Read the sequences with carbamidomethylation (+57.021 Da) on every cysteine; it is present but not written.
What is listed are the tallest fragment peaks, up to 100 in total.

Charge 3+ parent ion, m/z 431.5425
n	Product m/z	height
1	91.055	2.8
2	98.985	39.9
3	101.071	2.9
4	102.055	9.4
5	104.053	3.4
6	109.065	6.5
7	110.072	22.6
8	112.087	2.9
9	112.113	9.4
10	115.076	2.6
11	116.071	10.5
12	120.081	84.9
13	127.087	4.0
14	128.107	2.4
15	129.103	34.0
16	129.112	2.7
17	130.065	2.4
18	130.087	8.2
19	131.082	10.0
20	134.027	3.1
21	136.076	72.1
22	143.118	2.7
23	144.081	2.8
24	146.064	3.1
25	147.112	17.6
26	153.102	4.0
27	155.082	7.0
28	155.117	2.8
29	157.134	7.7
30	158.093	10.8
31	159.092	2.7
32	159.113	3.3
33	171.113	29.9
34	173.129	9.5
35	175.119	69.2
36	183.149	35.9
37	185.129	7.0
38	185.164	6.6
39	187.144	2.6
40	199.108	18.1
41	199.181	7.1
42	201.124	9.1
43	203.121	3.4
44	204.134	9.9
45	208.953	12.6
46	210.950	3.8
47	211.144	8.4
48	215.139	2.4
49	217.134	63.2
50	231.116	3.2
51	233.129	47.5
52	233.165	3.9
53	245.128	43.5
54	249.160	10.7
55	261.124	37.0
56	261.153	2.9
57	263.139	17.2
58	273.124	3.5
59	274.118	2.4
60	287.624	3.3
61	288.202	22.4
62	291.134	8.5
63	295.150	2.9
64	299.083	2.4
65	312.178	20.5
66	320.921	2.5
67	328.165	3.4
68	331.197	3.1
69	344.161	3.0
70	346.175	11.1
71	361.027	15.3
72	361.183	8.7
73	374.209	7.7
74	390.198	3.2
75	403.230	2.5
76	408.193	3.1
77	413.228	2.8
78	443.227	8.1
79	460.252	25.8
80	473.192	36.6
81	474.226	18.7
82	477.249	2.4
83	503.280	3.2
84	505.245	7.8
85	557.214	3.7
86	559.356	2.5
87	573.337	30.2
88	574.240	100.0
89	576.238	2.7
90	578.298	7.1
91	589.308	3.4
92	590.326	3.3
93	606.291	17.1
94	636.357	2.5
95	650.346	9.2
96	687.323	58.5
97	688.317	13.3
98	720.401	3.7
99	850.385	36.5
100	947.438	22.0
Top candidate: unassigned
Measured neutral mass: 1291.606 Da

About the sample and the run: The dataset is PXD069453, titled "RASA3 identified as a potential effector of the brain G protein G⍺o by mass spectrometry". Species sampled: Mus musculus. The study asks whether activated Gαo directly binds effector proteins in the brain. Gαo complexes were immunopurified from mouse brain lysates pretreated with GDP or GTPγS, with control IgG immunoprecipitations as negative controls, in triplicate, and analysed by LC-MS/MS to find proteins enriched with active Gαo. Conditions of this sample: material: whole brain lysate immunoprecipitate; treatment: control IgG IP; extract: gel plug in-gel tryptic digest. The peptides come from proteins digested with trypsin. Recorded on Q Exactive Plus.